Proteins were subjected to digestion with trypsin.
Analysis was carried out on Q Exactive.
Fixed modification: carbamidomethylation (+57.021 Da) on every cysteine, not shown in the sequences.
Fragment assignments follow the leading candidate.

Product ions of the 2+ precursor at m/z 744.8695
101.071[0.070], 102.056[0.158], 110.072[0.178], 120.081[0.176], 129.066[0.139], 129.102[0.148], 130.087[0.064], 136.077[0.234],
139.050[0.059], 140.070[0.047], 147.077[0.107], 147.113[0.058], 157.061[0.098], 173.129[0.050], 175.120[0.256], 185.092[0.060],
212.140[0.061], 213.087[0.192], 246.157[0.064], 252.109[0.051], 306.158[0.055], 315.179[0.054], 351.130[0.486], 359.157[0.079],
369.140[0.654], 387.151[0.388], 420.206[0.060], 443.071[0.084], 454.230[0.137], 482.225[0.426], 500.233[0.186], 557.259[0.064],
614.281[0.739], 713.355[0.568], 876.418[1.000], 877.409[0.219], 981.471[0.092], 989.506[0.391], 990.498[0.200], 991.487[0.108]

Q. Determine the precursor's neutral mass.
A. 1487.724 Da = 2 × (m/z − 1.00728).

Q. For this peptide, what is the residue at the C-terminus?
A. Arginine (R)

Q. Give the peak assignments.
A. 175.12 y_1 +R; 306.16 y_2 +M; 420.21 y_3 +N; 557.26 y_4 +H; 614.28 y_5 +G; 713.36 y_6 +V; 876.42 y_7 +Y; 989.51 y_8 +L; 213.09 b_2 +(pyro)-QT; 387.15 b_4 +SS; 500.23 b_5 +L; 369.14 b_4-H2O; 482.23 b_5-H2O; 185.09 a_2; 359.16 a_4; 252.11 int HN; 101.07 Imm-Q; 110.07 Imm-H; 136.08 Imm-Y

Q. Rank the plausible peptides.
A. (pyro)-QTSSLLYVGHNMR, probability 99%

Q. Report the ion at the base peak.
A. The peak at m/z 876.418 belongs to y_7, i.e. the last 7 residues (YVGHNMR), charge 1+.

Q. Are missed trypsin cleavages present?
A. Zero missed sites.

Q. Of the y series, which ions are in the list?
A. y1, y2, y3, y4, y5, y6, y7 and y8.

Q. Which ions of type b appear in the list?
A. b2, b4 and b5.